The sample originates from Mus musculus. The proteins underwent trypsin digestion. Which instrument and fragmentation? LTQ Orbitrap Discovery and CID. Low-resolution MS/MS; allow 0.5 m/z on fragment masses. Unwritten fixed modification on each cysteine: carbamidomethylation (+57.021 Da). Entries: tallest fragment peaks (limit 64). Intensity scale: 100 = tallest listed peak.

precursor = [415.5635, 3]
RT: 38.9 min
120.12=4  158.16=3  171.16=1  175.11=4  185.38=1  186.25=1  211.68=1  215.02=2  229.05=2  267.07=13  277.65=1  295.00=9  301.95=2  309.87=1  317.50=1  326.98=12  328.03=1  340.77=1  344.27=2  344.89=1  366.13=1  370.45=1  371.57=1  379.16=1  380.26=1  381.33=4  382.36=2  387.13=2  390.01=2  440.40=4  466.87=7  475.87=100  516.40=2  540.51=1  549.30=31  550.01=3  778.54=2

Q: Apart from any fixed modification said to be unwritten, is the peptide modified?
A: No.

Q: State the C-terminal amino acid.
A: K (lysine).

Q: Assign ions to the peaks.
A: 267.07: a2 | 295.00: b2 | 440.40: y8(2+) | 466.87: y9-H2O(2+) | 475.87: y9(2+) | 516.40: y5 | 549.30: y10(2+) | 550.01: b10(2+)

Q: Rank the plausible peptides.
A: FFATFDKAVAK - very strong, 99%

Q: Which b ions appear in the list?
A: b2 and b10.

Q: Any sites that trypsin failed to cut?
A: 1 altogether: after K7.

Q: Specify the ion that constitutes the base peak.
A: m/z 475.87 is y9(2+): the last 9 residues (ATFDKAVAK), charge 2+.

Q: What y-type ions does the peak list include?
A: y5, y8, y9 and y10.